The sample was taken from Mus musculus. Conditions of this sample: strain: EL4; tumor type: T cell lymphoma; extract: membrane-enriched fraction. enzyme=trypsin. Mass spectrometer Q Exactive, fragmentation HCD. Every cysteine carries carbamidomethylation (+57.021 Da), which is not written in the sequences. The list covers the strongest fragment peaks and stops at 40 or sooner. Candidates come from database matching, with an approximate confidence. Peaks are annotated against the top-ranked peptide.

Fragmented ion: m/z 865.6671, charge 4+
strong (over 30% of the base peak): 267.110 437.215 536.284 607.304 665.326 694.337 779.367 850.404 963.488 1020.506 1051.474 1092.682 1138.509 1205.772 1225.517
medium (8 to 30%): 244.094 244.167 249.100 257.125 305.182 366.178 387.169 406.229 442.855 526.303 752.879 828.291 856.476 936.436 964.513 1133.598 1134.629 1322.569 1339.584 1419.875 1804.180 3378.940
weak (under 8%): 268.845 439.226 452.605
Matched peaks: 305.182 -> y3, 406.229 -> y4, 607.304 -> y7, 694.337 -> y8, 936.436 -> y10, 1051.474 -> y11, 1138.509 -> y12, 1225.517 -> y13, 1339.584 -> y14, 267.110 -> b2, 366.178 -> b3, 437.215 -> b4, 536.284 -> b5, 665.326 -> b6, 779.367 -> b7, 850.404 -> b8, 963.488 -> b9, 1020.506 -> b10, 1133.598 -> b11, 752.879 -> b14^2, 249.100 -> b2-H2O, 244.094 -> internal EN, 257.125 -> internal QQ
Proposed peptide: [Acetyl]-SHVAVENALGLDQQFAGLDLNSSDNQSGGSTASK
Probability correct: 99%
Modified residues: acetylation on the N-terminus; Elemental formula: C143H227N43O57; Calculated mass: 3458.6186 Da; Bonds covered: 20 of 33; Source protein: ATP-dependent RNA helicase DDX3X (Ddx3x, Q62167); Residues: 2-35; Protein's organism: Mus musculus